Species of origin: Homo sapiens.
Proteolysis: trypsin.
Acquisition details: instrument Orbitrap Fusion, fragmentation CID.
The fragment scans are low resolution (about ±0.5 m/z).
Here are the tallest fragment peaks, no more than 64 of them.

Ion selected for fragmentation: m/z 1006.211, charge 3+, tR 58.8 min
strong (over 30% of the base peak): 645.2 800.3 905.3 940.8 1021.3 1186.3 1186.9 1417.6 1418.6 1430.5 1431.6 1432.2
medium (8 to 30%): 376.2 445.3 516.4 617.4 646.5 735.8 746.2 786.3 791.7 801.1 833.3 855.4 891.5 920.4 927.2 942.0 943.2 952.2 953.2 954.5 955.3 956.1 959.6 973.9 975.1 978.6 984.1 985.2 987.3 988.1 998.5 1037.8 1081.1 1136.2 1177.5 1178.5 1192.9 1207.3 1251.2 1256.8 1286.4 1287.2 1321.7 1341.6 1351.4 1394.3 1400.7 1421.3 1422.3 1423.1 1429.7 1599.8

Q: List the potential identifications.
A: [TMT6plex]-SQAEPLSGNK[TMT6plex]EPLADTSSNQQK[TMT6plex]
Certainty: 0.99

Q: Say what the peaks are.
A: b11++ at 800.3 | y18++ at 1186.3 | y7+ at 1021.3 | y11+ at 1417.6 | b4+ at 645.2 | b13++ at 905.3 | y11+ M+1 at 1418.6 | b14++ at 940.8 | b10++ at 735.8 | y8+ or b18++ at 1136.2 | y9+ at 1207.3 | y19++ at 1251.2 | b19++ at 1192.9 | y20++ at 1286.4 | y13++ at 952.2 | y5+ at 833.3 | b6+ at 855.4 | b15++ at 998.5 | y6+ at 920.4 | b11+ at 1599.8 | y15++ at 1037.8 | y4+ at 746.2 | y21-H2O++ at 1341.6 | y1+ at 376.2

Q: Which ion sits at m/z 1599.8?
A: The signal at m/z 1599.8 corresponds to b11+, namely the first 11 residues (SQAEPLSGNKE), charge 1+.

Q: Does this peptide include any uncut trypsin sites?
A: 1, located after K10.

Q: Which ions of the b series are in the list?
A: b4, b6, b10, b11, b13, b14, b15 and b19.